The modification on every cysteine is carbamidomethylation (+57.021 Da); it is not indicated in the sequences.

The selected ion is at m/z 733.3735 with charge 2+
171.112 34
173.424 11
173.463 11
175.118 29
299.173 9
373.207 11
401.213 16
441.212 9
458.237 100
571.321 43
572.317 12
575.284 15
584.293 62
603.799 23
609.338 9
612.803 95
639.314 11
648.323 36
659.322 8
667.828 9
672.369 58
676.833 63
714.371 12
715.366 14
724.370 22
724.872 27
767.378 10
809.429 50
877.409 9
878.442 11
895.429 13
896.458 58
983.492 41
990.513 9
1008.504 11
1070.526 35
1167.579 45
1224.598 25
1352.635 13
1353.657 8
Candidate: IGAGPSSSHTIGPER (very strong)
Chemical formula: C61H100N20O22
Calculated mass: 1464.7321 Da
Precursor mass error: +0.2 ppm
Protein match: L-serine ammonia-lyase (sdaA, D5RCJ4)
Protein positions: 10-24
Neutral mass: 1464.732 Da
Assignments: 171.112 is b2+ | 175.118 is y1+ | 299.173 is b4+ | 401.213 is y3+ | 441.212 is y4-NH3+ | 458.237 is y4+ | 571.321 is y5+ | 575.284 is y11-H2O++ | 584.293 is y11++ | 603.799 is y12-H2O++ | 612.803 is y12++ | 639.314 is b8-H2O+ | 648.323 is y13++ | 667.828 is y14-H2O++ | 672.369 is y6+ | 676.833 is y14++ | 724.370 is precursor-H2O++ | 724.872 is precursor-H2O++ isotope | 809.429 is y7+ | 878.442 is y8-H2O+ | 895.429 is b10+ | 896.458 is y8+ | 983.492 is y9+ | 1008.504 is b11+ | 1070.526 is y10+ | 1167.579 is y11+ | 1224.598 is y12+

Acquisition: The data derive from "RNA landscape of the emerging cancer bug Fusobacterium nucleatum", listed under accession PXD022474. Sample origin: Fusobacterium nucleatum subsp. nucleatum ATCC 23726. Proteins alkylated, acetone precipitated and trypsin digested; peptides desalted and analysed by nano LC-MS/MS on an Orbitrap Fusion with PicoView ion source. Sample conditions: strain: ATCC 23726. Protein cleavage by trypsin. Which instrument and fragmentation? Orbitrap Fusion and HCD.